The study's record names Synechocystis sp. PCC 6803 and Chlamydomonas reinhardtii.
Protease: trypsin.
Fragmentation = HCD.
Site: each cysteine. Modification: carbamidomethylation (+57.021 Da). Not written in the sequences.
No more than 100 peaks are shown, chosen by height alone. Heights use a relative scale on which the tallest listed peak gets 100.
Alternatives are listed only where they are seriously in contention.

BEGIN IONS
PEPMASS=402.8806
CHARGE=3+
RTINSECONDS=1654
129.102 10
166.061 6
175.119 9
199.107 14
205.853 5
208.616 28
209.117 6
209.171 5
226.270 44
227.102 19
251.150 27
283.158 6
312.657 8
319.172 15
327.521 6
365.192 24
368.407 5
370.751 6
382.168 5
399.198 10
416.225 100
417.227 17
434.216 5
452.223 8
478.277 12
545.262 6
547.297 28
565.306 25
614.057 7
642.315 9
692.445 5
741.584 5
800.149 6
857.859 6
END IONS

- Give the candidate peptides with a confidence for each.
    LHNLSPEPGSR, probability 99%

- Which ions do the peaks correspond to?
  175.119: y1 | 199.107: int(PE-CO) | 208.616: y4²⁺ | 209.117: y4²⁺ 13C | 227.102: int(PE) | 251.150: b2 | 283.158: b5²⁺ | 312.657: y6-H2O²⁺ | 319.172: y3 | 365.192: b3 | 399.198: y4-NH3 | 416.225: y4 | 417.227: y4 13C | 452.223: int(HNLS) | 478.277: b4 | 545.262: y5 | 547.297: b5-H2O | 565.306: b5 | 642.315: y6

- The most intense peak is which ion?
  m/z 416.225 is identified as y4, representing the last 4 residues (PGSR), charge 1+.

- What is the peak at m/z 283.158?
  It is b5²⁺ at m/z 283.158: the first 5 residues (LHNLS), charge 2+.

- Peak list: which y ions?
  y1, y3, y4, y5 and y6.

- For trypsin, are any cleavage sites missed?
  No missed cleavages.